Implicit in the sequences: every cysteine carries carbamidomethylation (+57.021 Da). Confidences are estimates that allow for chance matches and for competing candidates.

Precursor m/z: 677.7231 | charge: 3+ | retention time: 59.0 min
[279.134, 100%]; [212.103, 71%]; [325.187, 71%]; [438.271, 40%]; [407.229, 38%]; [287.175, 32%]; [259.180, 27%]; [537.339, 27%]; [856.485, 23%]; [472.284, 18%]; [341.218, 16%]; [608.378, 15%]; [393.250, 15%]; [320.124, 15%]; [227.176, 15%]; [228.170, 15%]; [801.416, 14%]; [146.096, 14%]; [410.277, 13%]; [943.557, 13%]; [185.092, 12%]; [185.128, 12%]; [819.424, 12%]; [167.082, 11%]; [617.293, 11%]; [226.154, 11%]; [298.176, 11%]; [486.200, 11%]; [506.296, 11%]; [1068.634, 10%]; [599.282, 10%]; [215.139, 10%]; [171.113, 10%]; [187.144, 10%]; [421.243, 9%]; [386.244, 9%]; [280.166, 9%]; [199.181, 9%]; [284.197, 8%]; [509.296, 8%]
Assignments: 279.134 is y_2; 284.197 is LAV internal; 320.124 is b_3; 325.187 is PNL internal; 341.218 is NLL internal; 407.229 is y_3; 438.271 is PNLL internal; 472.284 is y_8(2+); 506.296 is y_4; 537.339 is PNLLV internal; 617.293 is b_6-18; 801.416 is b_8-18; 819.424 is b_8; 943.557 is y_8
Candidate sequences:
- DGFTTLLAVVAPNLLVKPY (90%)
PTMs: none
Mass error: +1.1 ppm
Bonds covered: 6 of 18
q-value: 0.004
Precursor neutral mass: 2030.147 Da
Termini: one end was not made by the enzyme
Stretches of unproven order: D1-F3, T4-A8, V9-A11, P12-L15, P18-Y19

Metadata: Urea lysis with sonication, reduction/alkylation, two-step trypsin digestion, high-pH reverse-phase fractionation pooled into four fractions; nanoLC (EASY-nLC 1000) C18 gradient, NSI, Q Exactive Plus data-dependent MS/MS (top 20). Sample conditions: organism: bioreactor microbial community (Methylocystis, Pseudoxanthomonas, Meiothermus); treatment: methane with selenate as electron acceptor. Enzymatic digestion was performed using trypsin. Instrument: Q Exactive Plus (fragmentation by HCD).